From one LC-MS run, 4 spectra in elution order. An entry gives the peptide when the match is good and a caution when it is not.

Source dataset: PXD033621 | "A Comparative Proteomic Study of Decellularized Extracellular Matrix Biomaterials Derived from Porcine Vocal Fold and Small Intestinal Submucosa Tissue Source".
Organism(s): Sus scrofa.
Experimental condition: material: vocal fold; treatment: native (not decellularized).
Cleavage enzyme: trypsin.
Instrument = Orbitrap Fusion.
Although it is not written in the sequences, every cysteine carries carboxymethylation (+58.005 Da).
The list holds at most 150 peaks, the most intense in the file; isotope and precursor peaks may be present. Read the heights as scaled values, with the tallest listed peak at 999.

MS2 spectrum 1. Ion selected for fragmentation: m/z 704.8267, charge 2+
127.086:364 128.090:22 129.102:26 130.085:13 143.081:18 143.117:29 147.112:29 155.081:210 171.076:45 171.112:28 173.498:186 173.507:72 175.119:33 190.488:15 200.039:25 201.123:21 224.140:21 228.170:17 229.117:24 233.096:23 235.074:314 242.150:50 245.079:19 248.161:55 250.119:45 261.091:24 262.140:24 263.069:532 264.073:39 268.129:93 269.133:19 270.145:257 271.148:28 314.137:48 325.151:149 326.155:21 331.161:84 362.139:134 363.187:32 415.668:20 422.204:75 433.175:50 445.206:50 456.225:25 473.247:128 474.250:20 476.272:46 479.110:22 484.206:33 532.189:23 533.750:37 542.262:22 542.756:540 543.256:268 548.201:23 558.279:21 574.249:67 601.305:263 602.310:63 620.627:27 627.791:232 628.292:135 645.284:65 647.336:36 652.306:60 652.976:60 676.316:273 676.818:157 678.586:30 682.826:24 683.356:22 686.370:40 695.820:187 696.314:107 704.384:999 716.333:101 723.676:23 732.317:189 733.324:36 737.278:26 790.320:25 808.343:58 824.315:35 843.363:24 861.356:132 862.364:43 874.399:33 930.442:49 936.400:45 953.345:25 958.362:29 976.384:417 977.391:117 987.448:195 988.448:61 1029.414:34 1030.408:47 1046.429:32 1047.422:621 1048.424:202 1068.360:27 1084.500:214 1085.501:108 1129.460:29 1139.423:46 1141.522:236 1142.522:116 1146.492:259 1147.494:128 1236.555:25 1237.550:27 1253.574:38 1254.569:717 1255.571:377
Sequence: not identified

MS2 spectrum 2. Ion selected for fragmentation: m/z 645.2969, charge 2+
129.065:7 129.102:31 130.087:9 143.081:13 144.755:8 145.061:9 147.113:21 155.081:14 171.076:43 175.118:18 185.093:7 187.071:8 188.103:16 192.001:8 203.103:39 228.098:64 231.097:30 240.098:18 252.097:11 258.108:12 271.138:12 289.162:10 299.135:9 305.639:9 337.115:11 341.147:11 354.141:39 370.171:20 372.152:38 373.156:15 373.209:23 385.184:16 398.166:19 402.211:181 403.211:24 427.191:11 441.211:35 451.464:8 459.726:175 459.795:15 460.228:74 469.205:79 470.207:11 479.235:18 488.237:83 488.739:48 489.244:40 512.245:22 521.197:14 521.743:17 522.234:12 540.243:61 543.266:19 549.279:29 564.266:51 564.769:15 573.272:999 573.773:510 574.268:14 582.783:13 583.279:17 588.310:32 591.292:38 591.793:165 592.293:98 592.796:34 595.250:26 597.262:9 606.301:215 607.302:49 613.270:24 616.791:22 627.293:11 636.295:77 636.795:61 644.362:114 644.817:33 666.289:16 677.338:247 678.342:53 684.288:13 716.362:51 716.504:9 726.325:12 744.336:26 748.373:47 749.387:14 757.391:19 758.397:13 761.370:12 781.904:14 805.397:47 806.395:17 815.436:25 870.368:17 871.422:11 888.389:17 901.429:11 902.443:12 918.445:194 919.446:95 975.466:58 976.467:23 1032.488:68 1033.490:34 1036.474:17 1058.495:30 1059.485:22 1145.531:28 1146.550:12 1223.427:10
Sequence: unassigned

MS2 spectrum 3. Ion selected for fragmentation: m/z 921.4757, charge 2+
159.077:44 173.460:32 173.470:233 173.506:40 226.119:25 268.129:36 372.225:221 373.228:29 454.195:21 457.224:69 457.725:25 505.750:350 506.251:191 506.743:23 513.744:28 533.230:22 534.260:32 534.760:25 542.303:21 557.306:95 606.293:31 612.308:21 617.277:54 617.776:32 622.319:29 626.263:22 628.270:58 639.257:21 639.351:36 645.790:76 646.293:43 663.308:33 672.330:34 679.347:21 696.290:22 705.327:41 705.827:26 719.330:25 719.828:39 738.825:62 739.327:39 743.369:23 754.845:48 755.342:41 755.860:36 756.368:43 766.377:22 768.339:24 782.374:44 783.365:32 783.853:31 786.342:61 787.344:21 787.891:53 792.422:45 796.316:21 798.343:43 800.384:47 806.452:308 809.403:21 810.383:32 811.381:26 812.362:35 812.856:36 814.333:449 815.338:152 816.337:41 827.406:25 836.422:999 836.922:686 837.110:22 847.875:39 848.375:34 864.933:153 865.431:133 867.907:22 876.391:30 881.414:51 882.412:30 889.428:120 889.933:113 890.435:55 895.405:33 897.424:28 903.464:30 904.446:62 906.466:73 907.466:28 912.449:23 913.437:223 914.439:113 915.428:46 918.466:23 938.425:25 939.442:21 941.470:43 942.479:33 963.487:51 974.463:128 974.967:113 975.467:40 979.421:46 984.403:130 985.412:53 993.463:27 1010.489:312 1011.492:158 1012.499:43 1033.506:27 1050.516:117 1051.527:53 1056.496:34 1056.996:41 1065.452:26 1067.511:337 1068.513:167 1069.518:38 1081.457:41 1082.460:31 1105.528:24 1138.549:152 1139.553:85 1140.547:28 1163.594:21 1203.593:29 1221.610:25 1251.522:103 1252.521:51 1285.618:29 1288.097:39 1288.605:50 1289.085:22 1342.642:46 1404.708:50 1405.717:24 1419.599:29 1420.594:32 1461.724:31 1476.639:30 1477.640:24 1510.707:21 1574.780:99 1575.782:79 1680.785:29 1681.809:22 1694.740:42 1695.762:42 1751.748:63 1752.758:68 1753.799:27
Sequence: not identified

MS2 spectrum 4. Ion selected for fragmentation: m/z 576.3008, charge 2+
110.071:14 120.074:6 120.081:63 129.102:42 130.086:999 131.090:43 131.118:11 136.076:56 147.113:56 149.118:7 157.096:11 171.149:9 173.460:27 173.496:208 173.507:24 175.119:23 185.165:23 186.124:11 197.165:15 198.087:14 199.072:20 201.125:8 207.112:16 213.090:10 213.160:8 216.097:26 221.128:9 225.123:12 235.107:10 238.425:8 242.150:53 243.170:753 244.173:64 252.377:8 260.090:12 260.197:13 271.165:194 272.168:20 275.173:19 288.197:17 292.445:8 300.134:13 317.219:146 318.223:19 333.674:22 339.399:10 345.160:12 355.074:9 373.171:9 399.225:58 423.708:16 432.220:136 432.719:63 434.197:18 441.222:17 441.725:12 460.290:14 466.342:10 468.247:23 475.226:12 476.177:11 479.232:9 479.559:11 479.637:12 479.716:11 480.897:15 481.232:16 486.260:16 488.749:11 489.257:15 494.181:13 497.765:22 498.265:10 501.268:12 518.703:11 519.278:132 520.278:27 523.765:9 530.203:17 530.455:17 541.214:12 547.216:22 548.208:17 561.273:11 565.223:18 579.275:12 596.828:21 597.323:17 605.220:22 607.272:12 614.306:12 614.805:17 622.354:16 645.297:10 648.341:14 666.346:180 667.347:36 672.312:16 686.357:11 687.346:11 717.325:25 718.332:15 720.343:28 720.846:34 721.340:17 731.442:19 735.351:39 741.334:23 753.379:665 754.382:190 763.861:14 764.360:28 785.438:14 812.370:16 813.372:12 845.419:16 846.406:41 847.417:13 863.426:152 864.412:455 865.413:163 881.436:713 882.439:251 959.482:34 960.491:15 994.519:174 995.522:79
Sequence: unassigned